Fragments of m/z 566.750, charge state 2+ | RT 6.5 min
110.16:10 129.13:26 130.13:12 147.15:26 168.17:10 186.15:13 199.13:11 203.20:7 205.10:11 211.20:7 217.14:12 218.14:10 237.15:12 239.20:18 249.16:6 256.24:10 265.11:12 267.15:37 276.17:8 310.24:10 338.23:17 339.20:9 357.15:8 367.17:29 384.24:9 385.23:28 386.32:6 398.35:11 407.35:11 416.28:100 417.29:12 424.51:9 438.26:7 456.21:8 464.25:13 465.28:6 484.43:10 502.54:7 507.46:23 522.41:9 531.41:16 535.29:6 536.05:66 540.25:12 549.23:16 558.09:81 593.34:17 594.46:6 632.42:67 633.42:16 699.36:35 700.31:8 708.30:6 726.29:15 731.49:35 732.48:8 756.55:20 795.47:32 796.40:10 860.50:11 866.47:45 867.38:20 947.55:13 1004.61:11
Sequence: (+27.99)-THASDEGPYK (prob. 0.75) / T(+27.99)HASDEGPYK (prob. 0.05)
Neutral mass: 1131.485 Da
Peak identities for the leading candidate: p-H2O++ (558.09); y8 (866.47); b2 (267.15); y7 (795.47); y1-H2O (129.13); y1 (147.15); y8 13C (867.38); a2 (239.20); y5 (593.34); b3 (338.23); b7 (726.29); y4 (464.25); b5 (540.25); y3 (407.35); y7++ (398.35); y2 (310.24); imm H (110.16); y7 13C (796.40); y9++ (502.54); b2-H2O (249.16); y5 13C (594.46)

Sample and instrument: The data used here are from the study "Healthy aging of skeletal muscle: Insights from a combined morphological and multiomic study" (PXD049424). The sample originates from Homo sapiens. Label-free proteomic profiling of healthy human skeletal muscle biopsies from two groups, to describe molecular differences in muscle under physiological conditions. The proteomes of the two groups were compared as part of a combined morphological, transcriptomic and proteomic study. Experimental condition: material: skeletal muscle biopsy; clinical group: healthy (no neuromuscular disorder); extract: whole tissue protein lysate, tryptic digest. Protease for the digest: trypsin. The peptide ions were fragmented by HCD; the mass spectrometer was Orbitrap Fusion Lumos. Fragment tolerance: 0.5 m/z.